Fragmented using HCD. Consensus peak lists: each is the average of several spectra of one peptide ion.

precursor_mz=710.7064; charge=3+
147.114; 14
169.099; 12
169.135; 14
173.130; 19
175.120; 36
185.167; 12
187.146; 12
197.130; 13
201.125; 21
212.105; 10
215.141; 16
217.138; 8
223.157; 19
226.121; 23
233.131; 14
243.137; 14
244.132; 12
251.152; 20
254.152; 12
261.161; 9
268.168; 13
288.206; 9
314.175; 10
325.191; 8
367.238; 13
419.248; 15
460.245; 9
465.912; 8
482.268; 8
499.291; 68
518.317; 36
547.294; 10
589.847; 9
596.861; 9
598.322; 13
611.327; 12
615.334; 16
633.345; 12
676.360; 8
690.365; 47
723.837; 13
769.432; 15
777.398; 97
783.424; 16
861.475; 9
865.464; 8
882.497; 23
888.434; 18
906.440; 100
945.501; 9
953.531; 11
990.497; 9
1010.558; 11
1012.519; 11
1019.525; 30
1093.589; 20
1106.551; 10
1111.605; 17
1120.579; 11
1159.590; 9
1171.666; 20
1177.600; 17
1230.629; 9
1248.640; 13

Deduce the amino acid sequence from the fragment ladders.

Converting the precursor at m/z 710.7064 (3+) to neutral mass gives 2129.097 Da.

y series, read from the C-terminus, starting from water plus a proton (19.018):
y1 175.120: +156.102 = R
y2 288.206: +113.086 = L/I
y3 419.248: +131.042 = M
y4 518.317: +99.069 = V
y5 633.345: +115.028 = D
y6 690.365: +57.020 = G
y7 777.398: +87.033 = S
y8 906.440: +129.042 = E
y9 1019.525: +113.085 = L/I
y10 1120.579: +101.054 = T
y11 1177.600: +57.021 = G
y12 1248.640: +71.040 = A
Last y -> MH+ (whole peptide): 881.46 = a gap (residues unknown)

b ions in order from the N-terminus, measured from a proton (1.007):
b ion 615.334: +614.327 = a gap (residues unknown)
b ion 783.424: +168.090 = a gap that could be A + P
b ion 882.497: +99.073 = V
b ion 953.531: +71.034 = A
b ion 1010.558: +57.027 = G
b ion 1111.605: +101.047 = T

Partial sequence: [614.327][168.090]VAGTLESGDVMLR. I and L are not distinguished.

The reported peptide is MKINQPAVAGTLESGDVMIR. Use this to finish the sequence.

MKINQ accounts for the 614.327 gap (calc. 614.321).
PA accounts for the 168.090 gap (calc. 168.090).
Whole peptide: calculated 2129.097 Da, measured 2129.097.

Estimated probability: 0.99
Marked peaks:
m/z 169.099: internal PA
m/z 175.120: y1
m/z 187.146: internal TL-28
m/z 197.130: internal TL-18
m/z 215.141: internal TL
m/z 226.121: internal QP
m/z 243.137: internal LE
m/z 251.152: y4-17(2+)
m/z 268.168: internal PAV
m/z 288.206: y2
m/z 419.248: y3
m/z 518.317: y4
m/z 547.294: b11-18(2+)
m/z 615.334: b5
m/z 633.345: y5
m/z 690.365: y6
m/z 777.398: y7
m/z 783.424: b7
m/z 865.464: b8-17
m/z 882.497: b8
m/z 888.434: y8-18
m/z 906.440: y8
m/z 953.531: b9
m/z 1010.558: b10
m/z 1019.525: y9
m/z 1093.589: b11-18
m/z 1111.605: b11
m/z 1120.579: y10
m/z 1159.590: y11-18
m/z 1177.600: y11
m/z 1230.629: y12-18
m/z 1248.640: y12